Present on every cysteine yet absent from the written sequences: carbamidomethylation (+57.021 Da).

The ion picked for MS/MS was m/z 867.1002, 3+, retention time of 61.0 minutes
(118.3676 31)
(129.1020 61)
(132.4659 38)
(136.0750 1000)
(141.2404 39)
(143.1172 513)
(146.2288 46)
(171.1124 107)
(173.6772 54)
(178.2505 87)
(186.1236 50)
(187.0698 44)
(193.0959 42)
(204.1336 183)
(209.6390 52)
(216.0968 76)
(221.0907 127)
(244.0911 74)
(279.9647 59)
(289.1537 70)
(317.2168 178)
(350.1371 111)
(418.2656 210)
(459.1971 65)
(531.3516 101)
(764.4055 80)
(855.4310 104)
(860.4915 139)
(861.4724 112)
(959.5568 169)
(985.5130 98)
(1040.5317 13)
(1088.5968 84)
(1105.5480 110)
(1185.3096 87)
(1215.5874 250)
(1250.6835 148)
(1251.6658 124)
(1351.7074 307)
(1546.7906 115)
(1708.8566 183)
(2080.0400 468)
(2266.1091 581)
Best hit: GIYGEGSQVYGHTYQVSNQLTLGK, probability 99%
Molecular formula: C115H175N31O38 | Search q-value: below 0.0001 | Protein's organism: Staphylococcus aureus | Order taken from the database: G1-I2, G4-E5, G6-V9, Y10-H12, Y14-Q15, S17-Q19, G23-K24
Explained peaks: 204.1336 = y2; 317.2168 = y3; 418.2656 = y4; 209.6390 = y4++; 531.3516 = y5; 860.4915 = y8; 959.5568 = y9; 1250.6835 = y11; 1351.7074 = y12; 1708.8566 = y15; 2080.0400 = y19; 1040.5317 = y19++; 2266.1091 = y21; 171.1124 = b2; 129.1020 = y1-H2O; 186.1236 = y2-H2O; 764.4055 = y14-H2O++; 143.1172 = a2; 187.0698 = internal GE; 193.0959 = internal YG-CO; 216.0968 = internal SQ; 221.0907 = internal YG; 244.0911 = internal GEG; 350.1371 = internal YGE; 459.1971 = internal YGHT; 136.0750 = imm. Y

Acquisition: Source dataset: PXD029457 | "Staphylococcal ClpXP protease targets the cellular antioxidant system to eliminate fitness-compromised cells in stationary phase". The material is from Staphylococcus aureus. The peptides result from digestion with trypsin. Mass spectrometer: Orbitrap Fusion Lumos.